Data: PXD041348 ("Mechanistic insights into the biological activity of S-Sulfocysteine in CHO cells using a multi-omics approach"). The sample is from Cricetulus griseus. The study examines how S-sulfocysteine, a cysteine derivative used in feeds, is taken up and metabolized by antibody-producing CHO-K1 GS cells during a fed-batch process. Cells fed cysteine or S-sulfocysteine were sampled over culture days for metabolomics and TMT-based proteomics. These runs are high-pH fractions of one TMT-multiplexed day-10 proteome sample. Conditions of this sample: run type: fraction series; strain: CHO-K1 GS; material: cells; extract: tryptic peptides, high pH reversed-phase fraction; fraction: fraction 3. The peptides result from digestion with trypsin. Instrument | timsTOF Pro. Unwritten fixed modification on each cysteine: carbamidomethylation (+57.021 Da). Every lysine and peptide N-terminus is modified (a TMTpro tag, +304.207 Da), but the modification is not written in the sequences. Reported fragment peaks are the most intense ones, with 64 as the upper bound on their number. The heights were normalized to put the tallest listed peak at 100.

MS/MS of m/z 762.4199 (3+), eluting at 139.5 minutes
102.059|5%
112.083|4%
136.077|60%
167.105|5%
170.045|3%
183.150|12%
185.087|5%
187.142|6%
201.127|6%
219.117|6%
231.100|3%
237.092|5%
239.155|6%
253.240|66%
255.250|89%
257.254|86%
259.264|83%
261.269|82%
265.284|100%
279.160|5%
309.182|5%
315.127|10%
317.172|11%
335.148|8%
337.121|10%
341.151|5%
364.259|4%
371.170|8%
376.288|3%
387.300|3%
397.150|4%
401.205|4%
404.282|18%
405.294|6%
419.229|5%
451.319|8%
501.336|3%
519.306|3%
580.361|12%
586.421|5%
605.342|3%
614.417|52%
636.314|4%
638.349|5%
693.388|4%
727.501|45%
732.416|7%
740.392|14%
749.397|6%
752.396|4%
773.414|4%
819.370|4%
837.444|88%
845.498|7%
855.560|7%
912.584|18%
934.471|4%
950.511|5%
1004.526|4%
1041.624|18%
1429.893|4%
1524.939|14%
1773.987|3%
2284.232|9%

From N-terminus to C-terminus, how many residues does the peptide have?
14 amino acid residues.

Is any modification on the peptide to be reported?
No, none.

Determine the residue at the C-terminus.
Lysine (K)

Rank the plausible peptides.
VPLIQGEYMIPCEK
Match probability: 0.99
Other possibilities: none

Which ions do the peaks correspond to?
451.319 [y1] | 580.361 [y2] | 740.392 [y3] | 837.444 [y4] | 419.229 [y4^2] | 404.282 [b1] | 501.336 [b2] | 614.417 [b3] | 727.501 [b4] | 855.560 [b5] | 912.584 [b6] | 1041.624 [b7] | 376.288 [a1] | 586.421 [a3] | 315.127 [int. QGE] | 638.349 [int. PLIQGE] | 136.077 [immonium Y]

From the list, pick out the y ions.
y1, y2, y3 and y4.